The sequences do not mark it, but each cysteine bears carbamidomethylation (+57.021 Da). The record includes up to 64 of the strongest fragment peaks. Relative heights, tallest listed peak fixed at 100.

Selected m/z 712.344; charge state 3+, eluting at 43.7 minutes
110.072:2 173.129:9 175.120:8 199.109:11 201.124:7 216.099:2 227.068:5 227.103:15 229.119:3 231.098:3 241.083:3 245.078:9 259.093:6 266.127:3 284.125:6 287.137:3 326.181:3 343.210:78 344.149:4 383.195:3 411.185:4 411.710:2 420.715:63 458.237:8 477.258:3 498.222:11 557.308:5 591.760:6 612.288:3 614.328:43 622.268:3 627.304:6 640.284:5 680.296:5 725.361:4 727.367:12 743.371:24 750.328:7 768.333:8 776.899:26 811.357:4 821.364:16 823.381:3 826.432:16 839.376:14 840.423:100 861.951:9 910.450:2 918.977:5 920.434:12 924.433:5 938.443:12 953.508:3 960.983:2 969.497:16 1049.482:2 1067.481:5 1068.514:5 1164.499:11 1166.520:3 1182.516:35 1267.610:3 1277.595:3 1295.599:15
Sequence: EQ[Deamidated]LMHQAVEDLPEGVDPAR
Assignment confidence: 0.99
Chemical formula: C90H143N25O33S
Intensity explained: 82%
Backbone bonds with an ion: 14 of 18
Stretches of unproven order: E1-Q2, L3-H5, P17-A18
Ion assignments: y(1) +R at 175.120; y(3) +PA at 343.210; y(4) +D at 458.237; y(5) +V at 557.308; y(6) +G at 614.328; y(7) +E at 743.371; y(8) +P at 840.423; y(8) 2+ at 420.715; y(9) +L at 953.508; y(9) 2+ at 477.258; b(2) +EQ[Deamidated] at 259.093; b(5) +LMH at 640.284; b(6) +Q at 768.333; b(7) +A at 839.376; b(8) +V at 938.443; b(9) +E at 1067.481; b(10) +D at 1182.516; b(10) 2+ at 591.760; b(11) +L at 1295.599; y(3)-NH3 at 326.181; y(7)-H2O at 725.361; y(8)-H2O 2+ at 411.710; b(2)-H2O at 241.083; b(5)-H2O at 622.268; b(6)-H2O at 750.328; b(7)-H2O at 821.364; b(7)-H2O 2+ at 411.185; b(8)-H2O at 920.434; b(9)-H2O at 1049.482; b(10)-H2O at 1164.499; b(11)-H2O at 1277.595; a(2) at 231.098; a(8) at 910.450; a(11) at 1267.610; internal-PE-CO at 199.109; internal-VE-CO at 201.124; internal-ED-H2O at 227.068; internal-PE at 227.103; internal-VE at 229.119; internal-ED at 245.078; internal-HQ at 266.127; internal-PEG at 284.125; internal-VED at 344.149; internal-PEGV at 383.195; internal-PEGVD at 498.222; imm(H) at 110.072

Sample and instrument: Species: Homo sapiens. The peptides result from digestion with trypsin. The data were collected using HCD fragmentation.